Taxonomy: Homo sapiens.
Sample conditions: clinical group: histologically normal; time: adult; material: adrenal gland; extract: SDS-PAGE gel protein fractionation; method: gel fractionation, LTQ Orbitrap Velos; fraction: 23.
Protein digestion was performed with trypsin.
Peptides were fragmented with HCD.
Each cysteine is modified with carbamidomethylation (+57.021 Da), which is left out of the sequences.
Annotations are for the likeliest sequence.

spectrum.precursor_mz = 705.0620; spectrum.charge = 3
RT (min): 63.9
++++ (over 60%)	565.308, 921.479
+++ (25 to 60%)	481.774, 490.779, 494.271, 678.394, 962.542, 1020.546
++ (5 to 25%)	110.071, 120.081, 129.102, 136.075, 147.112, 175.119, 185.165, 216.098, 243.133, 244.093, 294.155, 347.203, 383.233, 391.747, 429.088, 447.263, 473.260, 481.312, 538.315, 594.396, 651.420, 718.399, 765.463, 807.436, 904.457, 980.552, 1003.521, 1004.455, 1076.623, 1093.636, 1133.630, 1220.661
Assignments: 175.119: y1 | 347.203: y3 | 494.271: y4 | 565.308: y5 | 678.394: y6 | 807.436: y7 | 921.479: y8 | 1020.546: y9 | 1133.630: y10 | 1220.661: y11 | 481.312: b4 | 594.396: b5 | 651.420: b6 | 765.463: b7 | 383.233: b7^2 | 447.263: b8^2 | 980.552: b9 | 490.779: b9^2 | 1093.636: b10 | 718.399: b13^2 | 904.457: y8-NH3 | 1003.521: y9-NH3 | 962.542: b9-H2O | 481.774: b9-H2O^2 | 538.315: b10-H2O^2 | 129.102: a1 | 216.098: int(QS) | 243.133: int(EL) | 244.093: int(NE) | 120.081: immonium F
Proposed sequence: [+43.0058]-LPKVIGNQSLVNELAFTAR (confidence 99%)
Chemical formula: C94H157N27O28
Monoisotopic mass: 2112.1691 Da
Backbone bonds with an ion: 14 of 18
Source protein: Delta(3,5)-Delta(2,4)-dienoyl-CoA isomerase, mitochondrial (ECH1, Q13011)
Neutral mass: 2112.164 Da
Stretches of unproven order: L1-V4, T17-A18